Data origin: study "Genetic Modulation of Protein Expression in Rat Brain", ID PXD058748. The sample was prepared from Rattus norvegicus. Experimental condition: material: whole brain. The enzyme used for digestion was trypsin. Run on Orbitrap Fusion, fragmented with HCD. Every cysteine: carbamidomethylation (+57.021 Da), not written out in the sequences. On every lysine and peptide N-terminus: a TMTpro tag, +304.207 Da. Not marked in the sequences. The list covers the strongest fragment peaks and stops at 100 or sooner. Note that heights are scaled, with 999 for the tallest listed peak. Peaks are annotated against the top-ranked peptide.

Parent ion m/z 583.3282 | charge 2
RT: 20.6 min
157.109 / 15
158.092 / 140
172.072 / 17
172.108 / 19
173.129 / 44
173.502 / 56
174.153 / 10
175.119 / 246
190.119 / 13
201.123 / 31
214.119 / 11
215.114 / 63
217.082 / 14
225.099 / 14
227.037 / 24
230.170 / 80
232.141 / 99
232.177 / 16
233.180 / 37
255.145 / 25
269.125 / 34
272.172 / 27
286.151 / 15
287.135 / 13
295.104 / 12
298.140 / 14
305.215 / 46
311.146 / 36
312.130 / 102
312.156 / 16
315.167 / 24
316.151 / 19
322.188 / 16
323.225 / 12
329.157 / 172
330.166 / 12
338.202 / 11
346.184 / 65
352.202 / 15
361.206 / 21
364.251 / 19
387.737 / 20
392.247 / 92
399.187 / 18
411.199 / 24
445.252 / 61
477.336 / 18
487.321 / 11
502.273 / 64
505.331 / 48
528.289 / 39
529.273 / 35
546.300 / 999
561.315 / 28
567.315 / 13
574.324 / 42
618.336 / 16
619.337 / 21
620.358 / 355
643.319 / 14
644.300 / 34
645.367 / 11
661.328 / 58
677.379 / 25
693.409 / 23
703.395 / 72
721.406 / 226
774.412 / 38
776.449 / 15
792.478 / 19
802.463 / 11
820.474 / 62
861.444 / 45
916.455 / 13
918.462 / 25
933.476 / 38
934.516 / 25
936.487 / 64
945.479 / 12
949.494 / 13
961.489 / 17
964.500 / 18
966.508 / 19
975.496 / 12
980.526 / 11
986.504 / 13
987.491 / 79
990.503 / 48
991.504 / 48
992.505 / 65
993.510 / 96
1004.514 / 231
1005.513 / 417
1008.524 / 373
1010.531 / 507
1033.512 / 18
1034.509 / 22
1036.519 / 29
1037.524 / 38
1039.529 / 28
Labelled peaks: 157.109 (y1-H2O) | 158.092 (y1-NH3) | 172.072 (NG internal) | 173.129 (TV-CO internal) | 175.119 (y1) | 201.123 (TV internal) | 214.119 (VN internal) | 215.114 (y2-NH3) | 217.082 (DT internal) | 232.141 (y2) | 298.140 (DTV-H2O internal) | 305.215 (whole tag) | 312.156 (LDT-H2O internal) | 315.167 (TVN internal) | 316.151 (DTV internal) | 329.157 (y3-NH3) | 330.166 (LDT internal) | 346.184 (y3) | 364.251 (a1) | 392.247 (b1) | 445.252 (y4) | 477.336 (a2) | 487.321 (b2-H2O) | 505.331 (b2) | 528.289 (y5-H2O) | 529.273 (y5-NH3) | 546.300 (y5) | 574.324 (parent-H2O(2+)) | 620.358 (b3) | 643.319 (y6-H2O) | 644.300 (y6-NH3) | 661.328 (y6) | 693.409 (a4) | 703.395 (b4-H2O) | 721.406 (b4) | 774.412 (y7) | 792.478 (a5) | 802.463 (b5-H2O) | 820.474 (b5) | 934.516 (b6)
Best hit: SLDTVNGR (prob. 99%)
Calculated monoisotopic mass: 1164.6423 Da | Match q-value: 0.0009 | From protein: Inositol polyphosphate-4-phosphatase type I A (Inpp4a, Q62784) | Precursor neutral mass: 1164.642 Da | Residues whose order the peaks leave open: none